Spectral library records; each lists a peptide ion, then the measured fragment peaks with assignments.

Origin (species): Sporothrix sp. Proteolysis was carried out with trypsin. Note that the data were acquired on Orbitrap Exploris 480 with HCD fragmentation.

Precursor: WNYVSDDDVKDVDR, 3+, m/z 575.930
120.081|20
129.102|44
130.066|11
130.086|9
132.081|6
133.061|7
136.076|100 = immonium Y
141.066|9
143.118|7
147.077|7
147.113|14
155.081|7
159.077|79
159.092|45 = immonium W
169.134|6
170.060|20
171.113|6
175.119|26 = y1
183.150|6
187.070|11
187.106|7
197.129|36
201.124|6
211.145|8
214.098|7
225.124|36
229.119|6
230.114|16
235.145|15
244.130|44
250.119|8
284.098|11 = b2-NH3
285.011|6
288.203|7
294.147|7
295.147|9
300.156|8
301.126|7 = b2
340.151|21
341.152|28
355.070|20
365.182|8
366.182|14
383.192|24
384.195|40
389.216|7 = y3
411.186|27
411.621|6
412.190|66
426.623|10
477.269|29
504.245|15 = y4
557.340|8
566.789|6
582.263|14 = y10^2+
631.800|6 = y11^2+
632.334|16 = y5
731.406|6 = y6
810.387|6
856.477|9
857.482|10
920.511|13
1076.497|6 = y9
1163.518|19 = y10
P(correct): 0.99

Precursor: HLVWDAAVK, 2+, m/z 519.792
120.081|10
129.102|22 = y1-H2O
130.087|9 = y1-NH3
131.118|6
136.076|12
143.118|5
147.113|16 = y1
149.045|45
150.046|4
156.077|3
158.056|3
167.055|20
169.134|6
171.112|4
173.129|3
175.119|8
183.149|6
197.129|4
199.181|4
201.124|4
211.144|3
217.083|5
219.113|4
221.084|8
223.064|7
223.156|15 = a2
225.043|5
225.123|3
226.119|4
227.176|4
239.095|7
242.150|5
244.131|3
244.166|8
245.074|3
246.182|5 = y2
251.150|16 = b2
281.051|39
299.062|100
307.143|3
326.966|5
332.208|5 = b3-H2O
341.018|4
341.219|27
344.977|25
359.029|14
359.189|3
388.259|3 = y4
402.246|3
415.037|23
419.191|4
420.192|19
430.228|3
474.223|3
543.247|3
544.327|4
639.359|9
651.326|4 = b5
689.365|3 = y6
722.358|4 = b6
788.431|7 = y7
793.398|7 = b7
798.415|7
901.518|4 = y8
P(correct): 0.99

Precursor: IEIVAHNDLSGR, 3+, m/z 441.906
120.081|32
127.087|6
129.102|100
130.086|9
136.076|33
143.118|22
147.113|18
158.093|8 = y1-NH3
169.134|8
171.113|10
175.119|40 = y1
183.113|6
183.150|7
185.056|16
185.165|27
197.128|10
199.180|8
201.123|10
202.082|8
212.067|6
213.051|6
213.160|10
215.139|35 = a2
217.082|8
217.117|8
223.108|7
226.119|6
228.651|9
229.154|11
230.077|25
230.114|8
230.150|11
243.134|14 = b2
244.130|7
244.166|8
280.132|8
298.140|14
338.183|7
386.257|11
399.697|21 = y7^2+
428.274|18
432.254|6 = y4
435.216|10 = y8^2+
456.293|56
462.269|8
483.299|11
483.792|22
492.302|6
510.269|6
514.371|10
551.300|7
556.284|8
584.394|9
643.414|46
646.355|8
658.389|6
661.329|19 = y6
663.315|13
670.376|8
685.436|27
686.451|7
798.372|9 = y7
855.541|18
869.420|11 = y8
P(correct): 0.99

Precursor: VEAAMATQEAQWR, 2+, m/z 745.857
120.081|20
127.087|13
129.102|73
130.086|26
136.076|27
147.077|13
147.113|51
155.082|16
171.076|17
175.119|39 = y1
183.113|17
183.148|16
185.093|14
187.108|13
200.140|100
201.124|34 = a2
213.087|18
217.116|20
226.119|28
228.134|24
229.119|42 = b2
230.114|55
233.128|52
242.151|16
244.130|31
244.166|20
253.131|15
258.110|13
260.198|14
261.125|24
272.125|12 = internal EAA
284.161|14
300.156|37 = b3
314.172|31
339.204|13
356.111|15
376.152|31
486.267|13
488.264|19
560.292|23 = y4
587.351|15
617.307|19
630.348|23
632.303|20
632.814|21
682.357|17
689.338|13 = y5
702.404|19
716.382|41
717.376|16
728.358|24
817.417|30
876.391|15
888.477|20
918.444|34 = y7
987.544|20
989.484|61 = y8
1003.504|54
1118.527|19
1120.518|36 = y9
1166.566|25
1191.566|16 = y10
1262.595|26 = y11
1263.620|49
P(correct): 0.99

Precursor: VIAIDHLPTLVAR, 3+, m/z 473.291
120.081|94
129.102|70
130.065|42
130.086|37
136.076|49
141.066|14
141.102|14
143.082|12
143.118|13
147.113|53
155.082|16
156.077|10
157.134|21
158.093|11 = y1-NH3
159.091|37
169.134|29
171.112|11
175.119|63 = y1
183.114|13
183.149|21
185.129|14
185.165|77 = a2
187.145|10
197.129|16
199.181|10
200.140|10
201.124|22
211.145|17
213.161|36 = b2
215.140|10
217.134|22
223.156|9
226.119|12
226.486|12
227.177|14
229.155|72
234.146|11
244.166|27
251.150|13
253.094|21
260.197|23
271.178|10 = y5-H2O^2+
288.204|16
345.225|12 = y3
360.191|11
366.177|20 = internal IDH
376.224|20
409.218|16
430.264|11
437.214|27 = internal AIDH
447.257|17
488.287|10
489.280|15
501.273|11
522.307|13
548.726|18
550.303|22
573.396|12
603.349|16 = y11^2+
622.256|18
656.410|100 = y6
688.401|11
769.494|24 = y7
1021.579|11 = y9
P(correct): 0.99

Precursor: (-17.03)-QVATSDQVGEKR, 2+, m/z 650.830
124.039|24
127.087|15
129.102|39
143.081|8
145.097|18
147.113|12
155.082|11
171.076|45
173.092|14
175.119|32 = y1
183.113|11 = a2
188.038|12
204.134|8
205.064|9
214.119|23
215.140|18
217.118|47
226.119|8
243.135|8
244.132|8
282.145|15 = b3
284.159|13
297.154|10
303.214|19 = y2
304.114|8 = internal TSD
314.171|100
317.183|12
354.177|16
355.072|12
359.027|22
363.178|12
365.181|13 = b4-H2O
383.200|17
388.168|16
413.164|10
416.220|14 = y7^2+
452.218|8 = b5-H2O
459.736|13 = y8^2+
479.234|18
488.220|8
489.279|35 = y4
497.231|8
510.262|19 = y9^2+
545.778|10 = y10^2+
548.787|11
573.318|13
586.282|34
588.347|19 = y5
641.827|15 = precursor-H2O^2+
642.320|9 = precursor-NH3^2+
716.404|25 = y6
775.337|15
813.408|51
831.431|25 = y7
832.422|8
843.386|37
918.462|48 = y8
921.471|8
976.531|15
977.523|8
985.470|15
987.446|16
1019.514|14 = y9
1096.562|17
P(correct): 0.99